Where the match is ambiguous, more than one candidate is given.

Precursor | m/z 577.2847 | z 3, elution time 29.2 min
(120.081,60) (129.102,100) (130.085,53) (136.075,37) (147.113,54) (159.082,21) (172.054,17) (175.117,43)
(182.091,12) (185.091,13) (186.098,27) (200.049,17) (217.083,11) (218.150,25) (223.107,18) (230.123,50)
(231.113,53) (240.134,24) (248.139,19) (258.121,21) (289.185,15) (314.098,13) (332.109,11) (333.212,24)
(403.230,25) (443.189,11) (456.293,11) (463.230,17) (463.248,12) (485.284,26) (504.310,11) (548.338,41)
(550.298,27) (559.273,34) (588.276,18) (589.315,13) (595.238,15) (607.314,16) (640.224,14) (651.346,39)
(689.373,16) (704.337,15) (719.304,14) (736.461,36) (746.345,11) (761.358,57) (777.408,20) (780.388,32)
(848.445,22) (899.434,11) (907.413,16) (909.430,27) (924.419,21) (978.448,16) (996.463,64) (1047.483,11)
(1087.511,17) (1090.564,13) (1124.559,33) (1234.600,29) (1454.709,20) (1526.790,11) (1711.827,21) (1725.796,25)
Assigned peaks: 147.113 = y1, 218.150 = y2, 289.185 = y3, 403.230 = y4, 550.298 = y5, 651.346 = y6, 780.388 = y7, 909.430 = y8, 996.463 = y9, 1124.559 = y10, 1454.709 = y13, 129.102 = y1-18, 130.085 = y1-17, 978.448 = y9-18, 1234.600 = y11-18, 258.121 = b2-18, 588.276 = b5-18, 248.139 = a2, 120.081 = imm. F
Top hit: QFTTQKSEETFNAAK [0.99]
Elemental formula: C75H116N20O27; Error: +0.2 ppm; Intensity explained: 42%; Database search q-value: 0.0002; Observed mass: 1728.832 Da; Stretches of unproven order: Q1-F2, T3-Q5

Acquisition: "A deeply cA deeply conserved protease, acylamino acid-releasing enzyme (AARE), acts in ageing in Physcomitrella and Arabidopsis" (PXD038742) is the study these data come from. Proteins were cut into peptides with trypsin. Measurements were performed with Q Exactive as the instrument.